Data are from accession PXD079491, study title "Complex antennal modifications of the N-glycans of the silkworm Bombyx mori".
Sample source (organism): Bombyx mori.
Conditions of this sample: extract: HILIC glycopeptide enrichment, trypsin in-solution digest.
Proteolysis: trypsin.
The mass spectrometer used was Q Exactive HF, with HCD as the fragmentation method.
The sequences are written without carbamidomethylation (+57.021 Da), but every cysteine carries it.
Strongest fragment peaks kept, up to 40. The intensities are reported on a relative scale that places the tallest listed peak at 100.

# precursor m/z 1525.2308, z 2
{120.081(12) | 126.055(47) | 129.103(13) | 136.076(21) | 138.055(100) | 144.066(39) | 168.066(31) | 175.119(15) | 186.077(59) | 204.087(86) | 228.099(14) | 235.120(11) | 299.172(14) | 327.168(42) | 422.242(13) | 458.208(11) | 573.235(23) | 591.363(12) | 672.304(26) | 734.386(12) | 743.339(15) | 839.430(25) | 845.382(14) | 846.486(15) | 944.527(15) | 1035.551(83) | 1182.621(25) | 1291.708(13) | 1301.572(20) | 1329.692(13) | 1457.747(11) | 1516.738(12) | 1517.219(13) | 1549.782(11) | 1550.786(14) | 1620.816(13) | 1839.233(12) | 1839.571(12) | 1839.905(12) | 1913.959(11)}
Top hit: (ac)-ANVMDVATDDNLQYQFFPVSSGSVQFK
Posterior probability: 0.99
PTMs: acetylation on the N-terminus
Calculated mass: 3048.4175 Da
Precursor mass error: +9.7 ppm
Share of listed intensity explained: 42%
Backbone bonds with an ion: 14 of 26
Precursor neutral mass: 3048.447 Da
Annotation:
{120.081(12) (immonium F) | 126.055(47) (none) | 129.103(13) (y1-H2O) | 136.076(21) (immonium Y) | 138.055(100) (none) | 144.066(39) (none) | 168.066(31) (none) | 175.119(15) (none) | 186.077(59) (none) | 204.087(86) (none) | 228.099(14) (b2) | 235.120(11) (none) | 299.172(14) (a3) | 327.168(42) (b3) | 422.242(13) (y3) | 458.208(11) (b4) | 573.235(23) (b5) | 591.363(12) (none) | 672.304(26) (b6) | 734.386(12) (y7-H2O) | 743.339(15) (b7) | 839.430(25) (y8) | 845.382(14) (none) | 846.486(15) (none) | 944.527(15) (none) | 1035.551(83) (y10) | 1182.621(25) (y11) | 1291.708(13) (none) | 1301.572(20) (b12) | 1329.692(13) (y12) | 1457.747(11) (y13) | 1516.738(12) (none) | 1517.219(13) (none) | 1549.782(11) (none) | 1550.786(14) (none) | 1620.816(13) (y14) | 1839.233(12) (none) | 1839.571(12) (none) | 1839.905(12) (none) | 1913.959(11) (none)}